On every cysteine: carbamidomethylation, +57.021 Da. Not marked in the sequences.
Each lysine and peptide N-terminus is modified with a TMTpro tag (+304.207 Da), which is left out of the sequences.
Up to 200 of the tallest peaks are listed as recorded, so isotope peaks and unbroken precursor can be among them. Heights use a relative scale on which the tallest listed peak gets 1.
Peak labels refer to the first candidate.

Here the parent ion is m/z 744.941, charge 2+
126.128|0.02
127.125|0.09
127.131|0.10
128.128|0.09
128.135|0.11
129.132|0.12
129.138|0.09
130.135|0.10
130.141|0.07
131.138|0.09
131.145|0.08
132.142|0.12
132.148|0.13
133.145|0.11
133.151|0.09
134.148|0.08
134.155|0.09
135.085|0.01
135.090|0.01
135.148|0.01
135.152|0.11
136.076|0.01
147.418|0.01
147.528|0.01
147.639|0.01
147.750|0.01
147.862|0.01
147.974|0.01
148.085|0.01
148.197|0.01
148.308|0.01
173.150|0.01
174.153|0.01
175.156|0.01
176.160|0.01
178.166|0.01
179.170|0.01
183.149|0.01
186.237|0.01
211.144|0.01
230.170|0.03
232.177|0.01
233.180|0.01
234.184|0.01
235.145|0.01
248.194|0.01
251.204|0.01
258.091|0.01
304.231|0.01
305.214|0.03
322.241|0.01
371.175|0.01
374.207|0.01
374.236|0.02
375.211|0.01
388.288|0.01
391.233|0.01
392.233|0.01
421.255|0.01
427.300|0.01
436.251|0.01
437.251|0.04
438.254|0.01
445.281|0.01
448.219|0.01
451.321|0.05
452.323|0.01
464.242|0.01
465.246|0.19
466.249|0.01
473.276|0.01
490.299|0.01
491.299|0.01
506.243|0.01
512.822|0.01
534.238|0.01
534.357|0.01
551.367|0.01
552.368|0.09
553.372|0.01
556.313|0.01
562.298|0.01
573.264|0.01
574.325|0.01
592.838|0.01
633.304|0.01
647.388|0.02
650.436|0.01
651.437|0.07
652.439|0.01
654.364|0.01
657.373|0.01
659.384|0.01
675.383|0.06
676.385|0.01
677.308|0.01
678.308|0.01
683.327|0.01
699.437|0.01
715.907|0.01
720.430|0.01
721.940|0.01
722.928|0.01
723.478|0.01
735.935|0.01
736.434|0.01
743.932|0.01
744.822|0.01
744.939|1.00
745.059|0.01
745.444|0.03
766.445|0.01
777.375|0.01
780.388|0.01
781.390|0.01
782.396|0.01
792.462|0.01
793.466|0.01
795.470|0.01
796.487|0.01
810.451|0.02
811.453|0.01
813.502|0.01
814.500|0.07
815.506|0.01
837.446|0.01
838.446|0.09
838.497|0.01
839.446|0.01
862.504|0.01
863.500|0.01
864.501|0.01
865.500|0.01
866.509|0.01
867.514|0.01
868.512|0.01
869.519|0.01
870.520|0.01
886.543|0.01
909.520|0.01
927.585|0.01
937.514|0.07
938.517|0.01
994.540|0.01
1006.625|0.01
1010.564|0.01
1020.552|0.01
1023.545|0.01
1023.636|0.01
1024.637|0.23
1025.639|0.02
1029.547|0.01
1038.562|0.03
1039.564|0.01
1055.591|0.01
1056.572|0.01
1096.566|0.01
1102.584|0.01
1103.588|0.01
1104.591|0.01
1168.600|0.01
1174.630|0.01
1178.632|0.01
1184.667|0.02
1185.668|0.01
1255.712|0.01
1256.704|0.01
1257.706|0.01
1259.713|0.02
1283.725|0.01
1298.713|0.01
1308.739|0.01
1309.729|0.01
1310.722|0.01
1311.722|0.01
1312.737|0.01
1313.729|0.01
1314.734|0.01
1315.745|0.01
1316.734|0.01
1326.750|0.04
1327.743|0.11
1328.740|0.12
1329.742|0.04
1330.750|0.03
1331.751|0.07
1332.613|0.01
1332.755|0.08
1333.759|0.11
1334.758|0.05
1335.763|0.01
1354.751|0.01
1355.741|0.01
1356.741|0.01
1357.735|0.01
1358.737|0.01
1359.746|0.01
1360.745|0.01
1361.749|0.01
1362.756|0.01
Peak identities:
m/z 126.128: reporter ion
m/z 127.125: reporter ion
m/z 127.131: reporter ion
m/z 128.128: reporter ion
m/z 128.135: reporter ion
m/z 129.132: reporter ion
m/z 129.138: reporter ion
m/z 130.135: reporter ion
m/z 130.141: reporter ion
m/z 131.138: reporter ion
m/z 131.145: reporter ion
m/z 132.142: reporter ion
m/z 132.148: reporter ion
m/z 133.145: reporter ion
m/z 133.151: reporter ion
m/z 134.148: reporter ion
m/z 134.155: reporter ion
m/z 135.148: reporter ion
m/z 135.152: reporter ion
m/z 136.076: imm Y
m/z 183.149: PL-CO internal
m/z 211.144: PL internal
m/z 305.214: tag ion
m/z 374.207: PLY internal
m/z 375.211: PLY internal iso1
m/z 437.251: a1
m/z 438.254: a1 iso1
m/z 451.321: y1
m/z 452.323: y1 iso1
m/z 465.246: b1
m/z 466.249: b1 iso1
m/z 473.276: PLYV internal
m/z 512.822: y6^2+
m/z 534.357: y2-H2O
m/z 552.368: y2
m/z 553.372: y2 iso1
m/z 562.298: b2
m/z 574.325: PLYVT internal
m/z 647.388: a3
m/z 651.437: y3
m/z 652.439: y3 iso1
m/z 657.373: b3-H2O
m/z 675.383: b3
m/z 676.385: b3 iso1
m/z 735.935: precursor-H2O^2+
m/z 736.434: precursor-H2O^2+ iso1
m/z 744.939: precursor^2+
m/z 745.444: precursor^2+ iso1
m/z 796.487: y4-H2O
m/z 810.451: a4
m/z 811.453: a4 iso1
m/z 814.500: y4
m/z 815.506: y4 iso1
m/z 838.446: b4
m/z 839.446: b4 iso1
m/z 909.520: a5
m/z 927.585: y5
m/z 937.514: b5
m/z 938.517: b5 iso1
m/z 1006.625: y6-H2O
m/z 1010.564: a6
m/z 1020.552: b6-H2O
m/z 1024.637: y6
m/z 1025.639: y6 iso1
m/z 1038.562: b6
m/z 1039.564: b6 iso1
Ranking:
1. CPLYVTK (secure)
Modifications: only the fixed ones; Intensity explained: 79%; Bonds covered: 6 of 6; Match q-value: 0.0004; Precursor neutral mass: 1487.867 Da

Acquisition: Organism of origin: Mus musculus. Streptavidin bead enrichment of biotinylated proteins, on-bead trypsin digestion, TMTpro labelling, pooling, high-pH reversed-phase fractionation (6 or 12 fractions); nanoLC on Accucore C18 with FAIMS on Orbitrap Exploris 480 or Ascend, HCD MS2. Experimental condition: extract: streptavidin-enriched biotinylated proteins; fraction: fraction 9. Peptides were produced with trypsin as the protease. Peptides were fragmented with HCD.